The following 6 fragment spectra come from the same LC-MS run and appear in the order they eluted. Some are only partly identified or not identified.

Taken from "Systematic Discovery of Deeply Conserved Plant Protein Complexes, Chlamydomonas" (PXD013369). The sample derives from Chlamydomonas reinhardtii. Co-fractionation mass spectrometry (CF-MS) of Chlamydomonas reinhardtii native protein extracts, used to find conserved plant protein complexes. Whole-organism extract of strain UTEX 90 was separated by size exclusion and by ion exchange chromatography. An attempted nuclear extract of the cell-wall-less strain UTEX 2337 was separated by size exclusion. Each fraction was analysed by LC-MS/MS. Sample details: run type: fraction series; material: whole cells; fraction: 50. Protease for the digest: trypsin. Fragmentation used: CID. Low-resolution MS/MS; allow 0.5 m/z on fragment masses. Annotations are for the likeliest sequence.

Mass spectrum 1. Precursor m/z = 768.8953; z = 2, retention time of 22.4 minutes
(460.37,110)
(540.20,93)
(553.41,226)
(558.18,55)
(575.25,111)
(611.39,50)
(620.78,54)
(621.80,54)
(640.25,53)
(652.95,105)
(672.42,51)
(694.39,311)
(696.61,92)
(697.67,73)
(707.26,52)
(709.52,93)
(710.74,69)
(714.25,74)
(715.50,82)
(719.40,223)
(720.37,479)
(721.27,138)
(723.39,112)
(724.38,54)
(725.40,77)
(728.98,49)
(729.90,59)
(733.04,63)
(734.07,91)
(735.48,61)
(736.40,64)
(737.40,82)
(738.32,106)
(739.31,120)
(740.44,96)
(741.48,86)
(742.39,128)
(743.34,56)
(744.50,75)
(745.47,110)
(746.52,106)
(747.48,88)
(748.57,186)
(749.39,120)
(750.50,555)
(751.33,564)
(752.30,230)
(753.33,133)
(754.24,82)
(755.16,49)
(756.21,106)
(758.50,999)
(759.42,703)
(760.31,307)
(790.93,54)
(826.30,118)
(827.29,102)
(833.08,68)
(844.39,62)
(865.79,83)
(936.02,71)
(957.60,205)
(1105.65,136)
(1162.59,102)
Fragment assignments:
y5	540.20
y6	611.39
y12	1105.65
y12^2	553.41
y13	1162.59
y15^2	652.95
b9-H2O	750.50
Candidates, best first:
1. MTAAGPPAASAAPAQPK	very low, 35%
Precursor neutral mass: 1535.776 Da

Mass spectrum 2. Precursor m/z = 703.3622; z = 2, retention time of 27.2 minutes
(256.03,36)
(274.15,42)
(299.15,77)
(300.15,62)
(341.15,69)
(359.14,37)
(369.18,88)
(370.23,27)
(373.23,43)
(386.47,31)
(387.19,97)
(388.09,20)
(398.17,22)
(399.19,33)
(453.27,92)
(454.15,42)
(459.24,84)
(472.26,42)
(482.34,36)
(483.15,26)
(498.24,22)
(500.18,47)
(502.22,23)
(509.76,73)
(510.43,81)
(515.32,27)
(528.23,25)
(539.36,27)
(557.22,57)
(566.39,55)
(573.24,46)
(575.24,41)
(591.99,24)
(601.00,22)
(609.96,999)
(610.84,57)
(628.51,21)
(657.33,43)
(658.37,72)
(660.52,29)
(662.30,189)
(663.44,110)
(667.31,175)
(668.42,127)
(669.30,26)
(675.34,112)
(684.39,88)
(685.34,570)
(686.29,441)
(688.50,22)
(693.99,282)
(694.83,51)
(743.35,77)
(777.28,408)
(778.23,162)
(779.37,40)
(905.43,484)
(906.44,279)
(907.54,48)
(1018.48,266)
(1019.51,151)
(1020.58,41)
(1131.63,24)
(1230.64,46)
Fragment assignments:
y3	373.23
y4	502.22
y5	662.30
y6	777.28
y7	905.43
y7^2	453.27
y8	1018.48
y8^2	509.76
y10^2	609.96
y11^2	667.31
b4	387.19
b5	500.18
b7	743.35
b11	1230.64
b3-H2O	256.03
b4-H2O	369.18
b5-H2O	482.34
a4	359.14
a5	472.26
precursor-H2O^2	693.99
b4-H2O isotope	370.23
b4 isotope	388.09
y6 isotope	778.23
y7 isotope	906.44
y8 isotope	1019.51
Candidates, best first:
1. ADSIIKDC[Carbamidomethyl]EVVR via the M+1 peak	high, 99%
Theoretical neutral mass: 1403.7079 Da | Matched intensity: 60% | Bond coverage: 9 of 11 | From protein: AB hydrolase-1 domain-containing protein (CHLRE_03g193700v5, A0A2K3DYK2) | Precursor neutral mass: 1404.710 Da (M+1 peak)

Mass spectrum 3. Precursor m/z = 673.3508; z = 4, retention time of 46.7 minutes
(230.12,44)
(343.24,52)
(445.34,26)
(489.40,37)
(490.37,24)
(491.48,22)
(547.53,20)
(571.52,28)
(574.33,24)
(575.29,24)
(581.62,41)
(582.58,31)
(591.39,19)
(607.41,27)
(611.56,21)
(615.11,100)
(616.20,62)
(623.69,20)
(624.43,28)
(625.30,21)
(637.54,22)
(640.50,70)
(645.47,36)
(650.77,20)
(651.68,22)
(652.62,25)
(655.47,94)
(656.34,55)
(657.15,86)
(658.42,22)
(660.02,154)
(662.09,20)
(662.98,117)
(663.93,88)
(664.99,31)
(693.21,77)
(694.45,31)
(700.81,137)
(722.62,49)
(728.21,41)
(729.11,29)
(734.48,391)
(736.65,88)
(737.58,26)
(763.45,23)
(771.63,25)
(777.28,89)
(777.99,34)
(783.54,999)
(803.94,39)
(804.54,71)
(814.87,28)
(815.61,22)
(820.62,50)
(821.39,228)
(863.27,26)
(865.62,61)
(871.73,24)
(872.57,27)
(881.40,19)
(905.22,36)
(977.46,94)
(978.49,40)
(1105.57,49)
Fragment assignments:
y11^2	615.11
y14^2	736.65
y16^2	821.39
y19^3	662.98
y20^3	700.81
y21^3	734.48
y22^3	783.54
b2	230.12
b3	343.24
b5	591.39
b10	1105.57
b17^2	905.22
y9-NH3	977.46
y12-H2O^2	655.47
y22-H2O^3	777.28
b5-NH3	574.33
y19-H2O^3 or y19-NH3^3	657.15
y9-NH3 isotope	978.49
Candidates, best first:
1. DNIFTINETGLSGVPHIRPDATGHK via the M+1 peak	high, 98%
Theoretical neutral mass: 2688.3620 Da | Matched intensity: 61% | Bond coverage: 10 of 24 | From protein: Uncharacterized protein (CHLRE_09g391650v5, A8IZR3) | Precursor neutral mass: 2689.374 Da (M+1 peak)

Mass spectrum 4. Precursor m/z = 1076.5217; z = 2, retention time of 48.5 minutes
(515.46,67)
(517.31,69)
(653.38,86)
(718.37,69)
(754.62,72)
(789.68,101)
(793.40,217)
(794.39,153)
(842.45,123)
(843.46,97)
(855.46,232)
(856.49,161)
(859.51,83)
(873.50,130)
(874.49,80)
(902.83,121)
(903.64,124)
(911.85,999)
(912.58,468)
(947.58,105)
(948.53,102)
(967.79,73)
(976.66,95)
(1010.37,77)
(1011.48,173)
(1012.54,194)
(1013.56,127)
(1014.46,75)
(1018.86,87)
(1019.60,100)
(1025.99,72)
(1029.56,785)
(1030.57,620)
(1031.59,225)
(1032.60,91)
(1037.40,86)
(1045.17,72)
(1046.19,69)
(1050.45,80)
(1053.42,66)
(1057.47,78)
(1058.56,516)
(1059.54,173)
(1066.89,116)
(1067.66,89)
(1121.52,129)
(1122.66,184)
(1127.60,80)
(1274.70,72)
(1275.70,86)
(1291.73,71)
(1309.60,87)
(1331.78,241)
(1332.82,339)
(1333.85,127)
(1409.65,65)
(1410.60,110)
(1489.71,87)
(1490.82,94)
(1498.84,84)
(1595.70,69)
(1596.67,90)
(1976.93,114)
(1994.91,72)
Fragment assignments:
y4	517.31
y10	1029.56
y10^2	515.46
y15^2	789.68
y17^2	911.85
b10	1121.52
y10-H2O	1011.48
y10-NH3	1012.54
y11-NH3	1127.60
y14-NH3	1489.71
b8-NH3 or y8-NH3	842.45
y8 or b8	859.51
y10-NH3 isotope	1013.56
y10 isotope	1030.57
y14-NH3 isotope	1490.82
Candidates, best first:
1. AQEPFASQFDAVAAAEEGRR via the M+2 peak	fairly high, 85%
Theoretical neutral mass: 2149.0188 Da | Matched intensity: 37% | Bond coverage: 4 of 19 | From protein: AB hydrolase-1 domain-containing protein (CHLRE_03g193700v5, A0A2K3DYK2) | Precursor neutral mass: 2151.029 Da (M+2 peak)

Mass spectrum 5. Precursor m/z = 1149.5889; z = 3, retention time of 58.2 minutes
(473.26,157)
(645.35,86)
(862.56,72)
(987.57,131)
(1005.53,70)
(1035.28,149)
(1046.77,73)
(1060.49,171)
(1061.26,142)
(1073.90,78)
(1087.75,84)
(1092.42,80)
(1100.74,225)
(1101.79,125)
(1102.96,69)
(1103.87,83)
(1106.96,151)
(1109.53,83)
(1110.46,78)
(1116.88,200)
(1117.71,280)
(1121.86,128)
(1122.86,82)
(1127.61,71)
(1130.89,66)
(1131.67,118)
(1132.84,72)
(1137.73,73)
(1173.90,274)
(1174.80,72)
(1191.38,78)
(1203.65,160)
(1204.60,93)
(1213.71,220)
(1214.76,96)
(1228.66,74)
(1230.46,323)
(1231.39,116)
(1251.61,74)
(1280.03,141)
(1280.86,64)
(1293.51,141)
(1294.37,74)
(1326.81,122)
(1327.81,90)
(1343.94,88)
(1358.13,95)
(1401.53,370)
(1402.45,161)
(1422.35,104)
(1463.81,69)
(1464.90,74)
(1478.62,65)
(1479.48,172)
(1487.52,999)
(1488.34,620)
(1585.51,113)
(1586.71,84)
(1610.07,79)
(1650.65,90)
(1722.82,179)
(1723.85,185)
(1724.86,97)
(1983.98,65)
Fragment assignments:
y6	645.35
y9	987.57
y11	1213.71
y12	1326.81
y13	1463.81
y21^2	1293.51
y22^2	1358.13
y23^2	1422.35
y25^3	1035.28
y26^2	1610.07
b9	1203.65
b13	1722.82
b16^2	1060.49
b18^2	1173.90
b19^2	1230.46
b20^2	1280.03
b21^2	1343.94
b22^2	1401.53
b24^2	1487.52
b27^2	1650.65
y20-H2O^2	1191.38
y4 or b4-NH3	473.26
y10 or b27^3	1100.74
b9 isotope	1204.60
y11 isotope	1214.76
y12 isotope	1327.81
y13 isotope	1464.90
b13 isotope	1723.85
Candidates, best first:
1. NLDFLEEWRPFFQPYHLIIVQDGDPTKK via the M+1 peak	low, 55%
2. NLDFLEEWRPFFQ[Deamidated]PYHLIIVQDGDPTKK	very low, 30%
3. N[Deamidated]LDFLEEWRPFFQPYHLIIVQDGDPTKK	very low, 10%
From protein: UDP-arabinopyranose mutase (EZY11, A2PZC2) | Precursor neutral mass: 3445.745 Da (M+1 peak)

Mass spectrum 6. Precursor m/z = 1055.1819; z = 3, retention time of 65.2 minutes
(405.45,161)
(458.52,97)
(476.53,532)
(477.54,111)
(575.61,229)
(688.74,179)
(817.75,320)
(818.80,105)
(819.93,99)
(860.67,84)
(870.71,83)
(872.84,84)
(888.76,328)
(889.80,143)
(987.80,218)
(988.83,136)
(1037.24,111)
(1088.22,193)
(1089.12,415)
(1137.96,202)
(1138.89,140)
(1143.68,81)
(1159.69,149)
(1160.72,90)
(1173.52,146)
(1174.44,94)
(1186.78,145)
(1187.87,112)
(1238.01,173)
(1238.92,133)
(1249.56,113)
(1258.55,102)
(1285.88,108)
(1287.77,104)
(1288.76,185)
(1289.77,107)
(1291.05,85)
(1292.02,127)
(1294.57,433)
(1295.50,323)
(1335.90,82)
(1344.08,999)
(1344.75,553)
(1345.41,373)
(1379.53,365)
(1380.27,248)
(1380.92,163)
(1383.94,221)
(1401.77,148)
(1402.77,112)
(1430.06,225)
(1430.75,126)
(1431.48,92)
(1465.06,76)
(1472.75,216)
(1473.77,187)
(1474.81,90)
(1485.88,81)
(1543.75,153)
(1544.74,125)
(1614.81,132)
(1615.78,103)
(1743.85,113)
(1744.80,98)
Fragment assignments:
y3	405.45
y4	476.53
y5	575.61
y6	688.74
y7	817.75
y8	888.76
y9	987.80
y11	1186.78
b25^2	1294.57
b26^2	1344.08
y4-H2O	458.52
y8-H2O	870.71
b25-H2O^2	1285.88
y4 isotope	477.54
y7 isotope	818.80
y8 isotope	889.80
y9 isotope	988.83
y11 isotope	1187.87
Candidates, best first:
1. SQSTQN[Deamidated]DVDALELAAAEMTQAVAELVATER via the M+1 peak	medium, 70%
2. SQSTQ[Deamidated]NDVDALELAAAEMTQAVAELVATER via the M+1 peak	very low, 20%
From protein: Alpha-amylase (CHLRE_08g362450v5, A0A2K3DGK5) | Precursor neutral mass: 3162.524 Da (M+1 peak)